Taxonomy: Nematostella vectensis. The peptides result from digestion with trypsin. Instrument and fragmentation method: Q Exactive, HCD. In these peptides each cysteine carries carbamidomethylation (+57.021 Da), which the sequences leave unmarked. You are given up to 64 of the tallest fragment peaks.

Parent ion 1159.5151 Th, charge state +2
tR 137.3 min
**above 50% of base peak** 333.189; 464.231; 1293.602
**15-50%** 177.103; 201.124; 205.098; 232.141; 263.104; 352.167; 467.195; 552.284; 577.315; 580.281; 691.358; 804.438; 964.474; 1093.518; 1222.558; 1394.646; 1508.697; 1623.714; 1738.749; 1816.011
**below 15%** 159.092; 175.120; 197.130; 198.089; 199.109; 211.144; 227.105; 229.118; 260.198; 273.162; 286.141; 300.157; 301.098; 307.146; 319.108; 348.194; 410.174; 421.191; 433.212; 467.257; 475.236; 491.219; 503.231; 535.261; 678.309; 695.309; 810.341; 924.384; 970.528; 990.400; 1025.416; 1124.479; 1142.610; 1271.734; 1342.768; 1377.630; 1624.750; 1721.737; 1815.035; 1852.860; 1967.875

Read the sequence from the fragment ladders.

The precursor at m/z 1159.5151, charge 2+, has a neutral mass of 2317.016 Da.

Take water plus a proton (19.018) as the start and read the y series from the C-terminus:
y1 175.120: +156.102 = R
y2 232.141: +57.021 = G
y3 333.189: +101.048 = T
y4 464.231: +131.042 = M
y5 577.315: +113.084 = L/I
y6 691.358: +114.043 = N
y7 804.438: +113.080 = L/I
y8 964.474: +160.036 = C(+57.02)
y9 1093.518: +129.044 = E
y10 1222.558: +129.040 = E
y11 1293.602: +71.044 = A
y12 1394.646: +101.044 = T
y13 1508.697: +114.051 = N
y14 1623.714: +115.017 = D
y15 1738.749: +115.035 = D
How far from the last y ion to MH+? 579.27 = unidentified residues

b ladder as read from the N-terminus, with a proton (1.007) as the base:
b2 205.098: +204.091 = a gap consistent with F + G
b3 352.167: +147.069 = F
b4 467.195: +115.028 = D
b5 580.281: +113.086 = L/I
b6 695.309: +115.028 = D
b7 810.341: +115.032 = D
b8 924.384: +114.043 = N
b9 1025.416: +101.032 = T

The steps fix <204.091>FDLDDNTAEECLNLMTGR, where a mass stands for residues that they leave open. L = Leu or Ile.

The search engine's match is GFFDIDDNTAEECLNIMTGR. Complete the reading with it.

GF weighs 204.090, for the gap of 204.091.
Peptide mass: 2316.999 Da (calculated).

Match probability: 99%
Peaks accounted for:
175.120  y1
177.103  a2
201.124  internal DI-CO
205.098  b2
229.118  internal DI
232.141  y2
263.104  internal FD
333.189  y3
352.167  b3
410.174  internal FFD
464.231  y4
467.195  b4
491.219  internal FDID
552.284  a5
577.315  y5
580.281  b5
691.358  y6
695.309  b6
804.438  y7
810.341  b7
924.384  b8
964.474  y8
1025.416  b9
1093.518  y9
1222.558  y10
1293.602  y11
1377.630  y12-NH3
1394.646  y12
1508.697  y13
1623.714  y14
1721.737  y15-NH3
1738.749  y15